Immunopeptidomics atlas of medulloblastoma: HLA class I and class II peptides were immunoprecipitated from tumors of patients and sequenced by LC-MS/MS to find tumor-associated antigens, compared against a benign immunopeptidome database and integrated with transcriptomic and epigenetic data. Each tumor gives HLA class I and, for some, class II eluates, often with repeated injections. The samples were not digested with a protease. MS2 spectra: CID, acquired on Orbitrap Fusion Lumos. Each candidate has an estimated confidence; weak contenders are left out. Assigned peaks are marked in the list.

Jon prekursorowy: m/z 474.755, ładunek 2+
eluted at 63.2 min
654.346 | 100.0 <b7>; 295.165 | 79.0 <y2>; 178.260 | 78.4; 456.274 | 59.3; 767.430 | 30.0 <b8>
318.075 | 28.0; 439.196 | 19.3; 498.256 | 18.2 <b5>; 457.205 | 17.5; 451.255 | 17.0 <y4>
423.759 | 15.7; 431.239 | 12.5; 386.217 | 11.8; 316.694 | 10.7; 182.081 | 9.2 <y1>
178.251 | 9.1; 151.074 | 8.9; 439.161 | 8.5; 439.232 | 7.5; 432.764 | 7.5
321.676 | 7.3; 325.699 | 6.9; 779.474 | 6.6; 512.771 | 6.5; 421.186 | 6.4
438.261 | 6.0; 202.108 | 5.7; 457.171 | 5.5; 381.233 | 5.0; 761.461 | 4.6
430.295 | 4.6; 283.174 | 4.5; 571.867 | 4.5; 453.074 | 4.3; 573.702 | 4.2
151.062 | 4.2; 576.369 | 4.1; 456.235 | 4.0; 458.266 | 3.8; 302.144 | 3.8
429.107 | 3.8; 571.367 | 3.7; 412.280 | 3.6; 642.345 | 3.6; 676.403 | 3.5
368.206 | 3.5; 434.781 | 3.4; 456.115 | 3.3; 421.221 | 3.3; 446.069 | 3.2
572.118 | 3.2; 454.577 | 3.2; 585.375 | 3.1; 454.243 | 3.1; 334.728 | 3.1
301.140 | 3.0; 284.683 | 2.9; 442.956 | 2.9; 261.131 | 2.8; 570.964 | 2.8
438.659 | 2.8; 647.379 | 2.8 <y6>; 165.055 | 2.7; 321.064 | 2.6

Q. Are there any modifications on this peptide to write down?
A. Negative.

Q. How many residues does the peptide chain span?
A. 9 amino acid residues.

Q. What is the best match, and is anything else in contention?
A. VSDPVGVLY
Confidence: 0.99
Also possible: nothing close